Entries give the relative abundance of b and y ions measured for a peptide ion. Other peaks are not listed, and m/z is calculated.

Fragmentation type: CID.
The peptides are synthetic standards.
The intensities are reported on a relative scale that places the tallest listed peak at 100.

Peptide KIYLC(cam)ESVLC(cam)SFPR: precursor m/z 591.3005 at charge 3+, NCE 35
175.119   6 y1
203.128   1 b3^2
210.124   1 y3^2
242.186   4 b2
272.172   24 y2
333.655   27 y5^2
339.686   3 b5^2
390.197   34 y6^2
404.207   4 b6^2
405.250   4 b3
419.240   33 y3
447.723   11 b7^2
483.247   21 y8^2
497.257   35 b8^2
506.272   72 y4
518.334   20 b4
547.769   19 y9^2
553.799   91 b9^2
627.784   8 y10^2
633.815   39 b10^2
666.303   100 y5
677.331   26 b11^2
678.364   13 b5
684.326   7 y11^2
750.865   22 b12^2
765.858   10 y12^2
779.387   68 y6
799.391   12 b13^2
807.407   13 b6
822.400   6 y13^2
878.455   7 y7
894.439   9 b7
965.487   2 y8
993.507   43 b8
1094.530   1 y9
1106.591   10 b9

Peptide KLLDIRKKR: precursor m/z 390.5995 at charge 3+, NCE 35
152.111   1 y2^2
175.119   6 y1
178.139   1 b3^2
216.158   1 y3^2
242.186   1 b2
292.194   1 b5^2
294.209   1 y4^2
303.214   2 y2
350.751   100 y5^2
355.270   3 b3
370.245   3 b6^2
408.264   2 y6^2
431.309   3 y3
434.292   2 b7^2
464.806   5 y7^2
470.297   32 b4
498.340   4 b8^2
521.348   13 y8^2
583.381   1 b5
587.410   1 y4
867.577   1 b7

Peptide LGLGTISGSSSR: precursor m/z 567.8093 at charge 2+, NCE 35
171.113   1 b2
175.119   1 y1
262.151   3 y2
284.197   5 b3
341.218   5 b4
347.180   1 y7^2
349.183   6 y3
397.704   3 y8^2
426.215   1 y9^2
436.215   9 y4
442.266   11 b5
482.757   20 y10^2
493.237   49 y5
511.267   11 y11^2
555.350   18 b6
580.269   100 y6
642.382   7 b7
693.353   51 y7
699.404   1 b8
786.436   2 b9
794.400   23 y8
851.422   48 y9
873.468   1 b10
960.500   1 b11
964.506   4 y10
1021.527   4 y11

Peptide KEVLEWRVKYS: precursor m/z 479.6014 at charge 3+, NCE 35
235.652   1 b4^2
258.145   1 b2
269.113   6 y2
326.692   1 y5^2
357.213   1 b3
397.208   1 y3
419.732   100 y6^2
470.297   9 b4
471.264   6 b7^2
484.253   1 y7^2
496.277   1 y4
520.798   2 b8^2
540.795   10 y8^2
584.846   12 b9^2
590.330   33 y9^2
599.340   18 b5
652.378   1 y5
654.851   43 y10^2
666.377   12 b10^2
785.419   1 b6
838.457   2 y6
941.520   1 b7
967.500   1 y7
1040.589   2 b8
1080.584   1 y8

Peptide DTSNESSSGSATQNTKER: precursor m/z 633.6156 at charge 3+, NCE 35
217.082   5 b2
267.156   1 y4^2
304.114   1 b3
304.162   1 y2
324.177   1 y5^2
388.206   1 y6^2
418.157   2 b4
432.257   1 y3
438.730   2 y7^2
474.249   2 y8^2
517.765   2 y9^2
533.304   1 y4
546.276   9 y10^2
547.199   11 b5
589.792   15 y11^2
633.308   1 y12^2
634.231   1 b6
647.347   1 y5
676.824   71 y13^2
721.263   1 b7
741.345   33 y14^2
775.406   1 y6
798.343   31 b16^2
798.366   31 y15^2
808.296   1 b8
841.882   100 y16^2
862.864   1 b17^2
865.317   1 b9
876.453   1 y7
892.406   1 y17^2
947.490   1 y8
952.349   1 b10
1023.386   1 b11
1034.522   1 y9
1091.544   1 y10
1124.434   1 b12
1178.576   1 y11
1252.492   1 b13

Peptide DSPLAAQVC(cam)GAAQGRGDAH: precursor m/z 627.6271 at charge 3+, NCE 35
200.085   1 y4^2
203.066   2 b2
227.114   4 y2
278.135   1 y5^2
300.119   3 b3
342.141   3 y3
370.675   4 y7^2
399.162   4 y4
406.194   5 y8^2
413.203   9 b4
470.223   11 y10^2
484.240   18 b5
550.239   38 y11^2
555.263   22 y5
555.277   22 b6
599.773   90 y12^2
612.285   42 y6
663.802   33 y13^2
683.336   14 b7
699.321   100 y14^2
734.839   70 y15^2
740.343   9 y7
770.370   14 b16^2
782.404   10 b8
791.381   22 y16^2
811.381   7 y8
827.884   10 b17^2
839.908   45 y17^2
863.402   16 b18^2
882.418   4 y9
883.424   3 y18^2
939.439   3 y10
942.435   5 b9
999.456   2 b10
1070.494   3 b11
1099.470   15 y11
1141.531   1 b12
1198.538   1 y12
1269.589   1 b13
1326.597   1 y13
1326.611   1 b14
1482.712   1 b15

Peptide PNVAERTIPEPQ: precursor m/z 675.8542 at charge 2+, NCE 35
212.103   2 b2
244.129   41 y2
311.171   2 b3
334.180   1 b6^2
373.172   1 y3
382.208   1 b4
384.704   1 b7^2
441.246   1 b8^2
470.225   41 y4
485.254   1 y8^2
489.772   1 b9^2
511.251   2 b5
554.293   3 b10^2
570.306   1 y10^2
583.309   4 y5
602.820   5 b11^2
627.328   1 y11^2
667.352   8 b6
684.356   1 y6
768.400   3 b7
840.457   3 y7
881.484   100 b8
969.500   4 y8
978.537   3 b9
1040.537   7 y9
1107.579   45 b10
1139.605   3 y10
1204.632   1 b11
1253.648   1 y11

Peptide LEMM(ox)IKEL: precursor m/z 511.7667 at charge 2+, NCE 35
243.134   65 b2
261.145   9 y2
325.183   1 y5^2
374.174   5 b3
381.698   9 b6^2
389.239   26 y3
390.703   32 y6^2
446.219   45 b7^2
455.225   10 y7^2
502.324   60 y4
521.210   8 b4
634.294   30 b5
649.359   22 y5
762.389   27 b6
780.399   100 y6
891.431   37 b7
909.442   12 y7

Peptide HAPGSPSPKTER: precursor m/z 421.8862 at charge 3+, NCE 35
175.119   3 y1
182.092   1 b4^2
209.103   33 b2
267.156   1 y4^2
274.135   1 b6^2
304.162   1 y2
306.156   3 b3
315.682   7 y5^2
317.651   1 b7^2
359.198   1 y6^2
405.209   4 y3
407.725   4 y7^2
450.210   3 b5
451.241   1 y8^2
479.751   2 y9^2
480.749   1 b10^2
528.278   100 y10^2
533.304   1 y4
545.270   4 b11^2
547.262   1 b6
563.796   25 y11^2
630.357   4 y5
634.294   3 b7
717.389   1 y6
814.442   3 y7
859.442   1 b9
901.474   1 y8
958.495   1 y9
960.490   1 b10